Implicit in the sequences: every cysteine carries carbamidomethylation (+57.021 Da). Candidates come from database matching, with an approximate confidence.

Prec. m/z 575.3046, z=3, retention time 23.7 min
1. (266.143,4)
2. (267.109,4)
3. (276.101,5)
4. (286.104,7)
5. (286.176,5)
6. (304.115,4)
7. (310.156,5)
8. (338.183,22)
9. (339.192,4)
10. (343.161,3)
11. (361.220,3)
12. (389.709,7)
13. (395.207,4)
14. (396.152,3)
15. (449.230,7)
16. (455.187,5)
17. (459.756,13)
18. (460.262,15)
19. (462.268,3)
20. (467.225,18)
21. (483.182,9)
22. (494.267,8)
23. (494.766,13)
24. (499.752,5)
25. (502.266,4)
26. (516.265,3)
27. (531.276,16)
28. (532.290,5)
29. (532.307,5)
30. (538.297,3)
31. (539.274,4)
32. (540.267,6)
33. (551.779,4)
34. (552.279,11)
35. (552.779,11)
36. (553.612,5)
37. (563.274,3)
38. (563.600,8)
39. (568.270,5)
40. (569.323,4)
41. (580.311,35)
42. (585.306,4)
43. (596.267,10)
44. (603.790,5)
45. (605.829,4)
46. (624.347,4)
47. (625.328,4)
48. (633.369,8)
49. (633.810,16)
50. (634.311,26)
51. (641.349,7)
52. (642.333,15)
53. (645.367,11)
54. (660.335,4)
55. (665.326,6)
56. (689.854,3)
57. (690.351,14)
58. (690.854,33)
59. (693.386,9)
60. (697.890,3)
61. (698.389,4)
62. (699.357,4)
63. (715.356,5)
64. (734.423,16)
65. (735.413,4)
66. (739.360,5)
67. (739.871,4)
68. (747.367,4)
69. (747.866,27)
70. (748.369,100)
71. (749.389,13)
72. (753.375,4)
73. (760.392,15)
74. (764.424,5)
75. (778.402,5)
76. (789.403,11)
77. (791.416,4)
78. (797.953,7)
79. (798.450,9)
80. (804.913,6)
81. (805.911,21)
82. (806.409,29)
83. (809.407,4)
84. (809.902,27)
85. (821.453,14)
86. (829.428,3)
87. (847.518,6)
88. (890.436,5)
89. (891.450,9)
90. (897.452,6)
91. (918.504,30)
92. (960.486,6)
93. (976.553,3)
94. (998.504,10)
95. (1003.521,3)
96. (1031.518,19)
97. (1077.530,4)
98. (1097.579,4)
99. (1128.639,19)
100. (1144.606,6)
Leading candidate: LSEEHPLPGAIIEYR, probability 0.99
Monoisotopic mass: 1722.8941 Da
Precursor mass error: -1.2 ppm
Share of listed intensity explained: 31%
Bonds covered: 9 of 14
Protein match: DNA polymerase I (polA, A0AAE6FZW6)
Protein positions: 598-612
Precursor neutral mass: 1722.892 Da
Order not fixed by the main ion series: S2-H5, P6-L7, Y14-R15
Identified fragments: 338.183 = y2 +YR | 467.225 = y3 +E | 580.311 = y4 +I | 693.386 = y5 +I | 764.424 = y6 +A | 821.453 = y7 +G | 918.504 = y8 +P | 459.756 = y8^2 | 1128.639 = y10 +PL | 805.911 = y14^2 | 596.267 = b5 | 806.409 = b7 +PL | 960.486 = b9 +PG | 1031.518 = b10 +A | 516.265 = b10^2 | 1144.606 = b11 +I | 563.274 = y4-17 | 624.347 = y11-18^2 | 568.270 = a5 | 1003.521 = a10 | 396.152 = int(EEH) | 483.182 = int(SEEH) | 460.262 = y8^2 M+1
Further peaks fit a co-eluting peptide: KVTLALVTHDAGGLTAR (3+, m/z 575.00): 645.367 = y7 | 760.392 = y8 | 897.452 = y9 | 998.504 = y10

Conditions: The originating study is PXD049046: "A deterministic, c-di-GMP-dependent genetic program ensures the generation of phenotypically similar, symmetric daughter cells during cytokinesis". The sample was taken from Myxococcus xanthus. The study asks how the diguanylate cyclase DmxA is recruited to the cell division site in Myxococcus xanthus and how its cytokinesis-timed c-di-GMP burst yields phenotypically similar daughter cells. Proximity labelling with miniTurbo-tagged baits (DmxA, FtsK) versus an sfGFP-miniTurbo control was used in cephalexin-treated cells to find divisome partners. Recorded for this sample: material: cells; treatment: biotin 100 µM and cephalexin 35 µg/ml; time: 4 h; medium: 1% CTT liquid medium; extract: streptavidin enrichment of biotinylated proteins, on-bead tryptic digest. The sample was digested using trypsin. Fragment spectra were generated by HCD and measured on Orbitrap Exploris 480.